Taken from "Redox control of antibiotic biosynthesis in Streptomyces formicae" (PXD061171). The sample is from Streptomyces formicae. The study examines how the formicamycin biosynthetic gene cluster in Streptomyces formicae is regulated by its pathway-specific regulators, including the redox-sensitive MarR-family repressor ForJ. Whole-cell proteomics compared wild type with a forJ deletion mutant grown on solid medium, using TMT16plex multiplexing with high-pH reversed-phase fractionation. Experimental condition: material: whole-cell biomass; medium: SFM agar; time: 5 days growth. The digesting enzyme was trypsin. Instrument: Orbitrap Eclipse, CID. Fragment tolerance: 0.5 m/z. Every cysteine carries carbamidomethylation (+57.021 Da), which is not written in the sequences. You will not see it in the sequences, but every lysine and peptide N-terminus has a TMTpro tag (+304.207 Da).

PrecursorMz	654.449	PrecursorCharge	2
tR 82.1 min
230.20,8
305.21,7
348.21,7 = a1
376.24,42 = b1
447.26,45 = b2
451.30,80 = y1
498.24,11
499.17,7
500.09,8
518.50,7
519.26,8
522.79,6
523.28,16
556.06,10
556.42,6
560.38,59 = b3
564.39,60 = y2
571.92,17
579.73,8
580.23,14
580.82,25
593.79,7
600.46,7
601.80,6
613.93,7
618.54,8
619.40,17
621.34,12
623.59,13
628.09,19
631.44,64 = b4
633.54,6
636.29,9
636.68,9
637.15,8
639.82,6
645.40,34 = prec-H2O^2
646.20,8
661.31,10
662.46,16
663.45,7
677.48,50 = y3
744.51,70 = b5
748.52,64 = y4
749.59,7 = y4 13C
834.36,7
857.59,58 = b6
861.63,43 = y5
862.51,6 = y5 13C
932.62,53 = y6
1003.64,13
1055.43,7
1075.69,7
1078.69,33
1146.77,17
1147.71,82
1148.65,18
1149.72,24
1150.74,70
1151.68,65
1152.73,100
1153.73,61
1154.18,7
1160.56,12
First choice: AALALLK
Posterior probability: 0.99
Also possible: none in contention
Theoretical neutral mass: 1306.8834 Da
Share of listed intensity explained: 46%
Bond coverage: 6 of 6
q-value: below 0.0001
From protein: Uncharacterized protein (KY5_7342c, A0A291QKK7)
Location: 31-37
Species: Streptomyces formicae
Neutral mass: 1306.883 Da
Order taken from the database: none